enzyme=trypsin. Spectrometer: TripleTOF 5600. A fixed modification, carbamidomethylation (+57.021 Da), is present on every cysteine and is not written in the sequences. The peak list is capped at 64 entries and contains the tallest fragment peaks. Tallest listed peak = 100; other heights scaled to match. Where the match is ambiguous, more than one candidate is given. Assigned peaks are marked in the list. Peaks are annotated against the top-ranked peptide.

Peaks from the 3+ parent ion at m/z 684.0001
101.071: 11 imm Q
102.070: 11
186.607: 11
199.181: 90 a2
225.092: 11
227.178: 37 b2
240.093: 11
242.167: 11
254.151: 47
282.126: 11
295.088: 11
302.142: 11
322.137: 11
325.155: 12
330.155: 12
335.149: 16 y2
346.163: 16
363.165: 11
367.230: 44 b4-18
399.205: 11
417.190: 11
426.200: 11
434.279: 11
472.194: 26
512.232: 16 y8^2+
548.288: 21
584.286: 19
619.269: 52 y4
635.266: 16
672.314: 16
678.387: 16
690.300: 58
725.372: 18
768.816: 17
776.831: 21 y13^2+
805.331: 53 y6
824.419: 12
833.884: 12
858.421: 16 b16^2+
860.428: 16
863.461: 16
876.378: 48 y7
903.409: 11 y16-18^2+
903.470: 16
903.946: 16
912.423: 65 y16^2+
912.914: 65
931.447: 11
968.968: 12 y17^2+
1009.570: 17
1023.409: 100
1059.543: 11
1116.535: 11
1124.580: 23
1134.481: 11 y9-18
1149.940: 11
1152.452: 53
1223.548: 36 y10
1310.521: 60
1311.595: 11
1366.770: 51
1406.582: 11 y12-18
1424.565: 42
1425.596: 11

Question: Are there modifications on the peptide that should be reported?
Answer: None.

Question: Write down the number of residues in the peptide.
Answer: The peptide is 18 residues long.

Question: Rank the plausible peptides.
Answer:
1) IIGTLQNSAEFADAFHCR - near certain

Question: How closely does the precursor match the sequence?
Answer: We calculate m/z 683.9985, so the error is +2.3 ppm.